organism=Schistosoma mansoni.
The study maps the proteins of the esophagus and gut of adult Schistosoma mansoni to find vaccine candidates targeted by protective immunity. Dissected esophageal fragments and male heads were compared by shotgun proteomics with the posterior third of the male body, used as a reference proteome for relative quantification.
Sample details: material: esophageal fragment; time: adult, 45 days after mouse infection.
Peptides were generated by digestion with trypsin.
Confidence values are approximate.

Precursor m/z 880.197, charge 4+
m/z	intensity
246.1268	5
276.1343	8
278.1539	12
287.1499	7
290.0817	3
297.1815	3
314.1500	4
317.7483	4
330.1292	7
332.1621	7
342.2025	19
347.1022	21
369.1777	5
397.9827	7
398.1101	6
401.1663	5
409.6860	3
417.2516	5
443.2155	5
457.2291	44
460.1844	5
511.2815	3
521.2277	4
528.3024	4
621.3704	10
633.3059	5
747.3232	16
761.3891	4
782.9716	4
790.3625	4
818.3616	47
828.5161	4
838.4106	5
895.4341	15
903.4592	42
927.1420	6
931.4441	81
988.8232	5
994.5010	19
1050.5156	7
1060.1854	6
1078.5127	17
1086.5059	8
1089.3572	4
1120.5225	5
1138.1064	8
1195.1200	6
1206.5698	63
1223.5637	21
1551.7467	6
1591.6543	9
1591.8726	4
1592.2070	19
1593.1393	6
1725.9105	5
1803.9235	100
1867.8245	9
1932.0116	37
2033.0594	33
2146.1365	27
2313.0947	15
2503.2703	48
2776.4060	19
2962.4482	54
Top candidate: DLIDVGEC(cam)LNDQLTKPSVGAERLDEEFTVVR (confidence 90%)
Mods: carbamidomethylation on C8; Share of listed intensity explained: 43%; Residues the ladder does not order: D1-I3, G6-E7, C8-L9, D11-Q12, P16-E26, F27-R31
Fragment annotation: 1803.9235: y16 | 2962.4482: y26 | 2503.2703: y22 | 457.2291: b4 | 1932.0116: y17 | 2033.0594: y18 | 2146.1365: y19 | 347.1022: GEC(cam) internal | 342.2025: b3 | 2776.4060: y24 | 621.3704: y5 | 1195.1200: y21 2+ | 401.1663: DVGE internal | 460.1844: GEC(cam)L internal | 290.0817: EC(cam) internal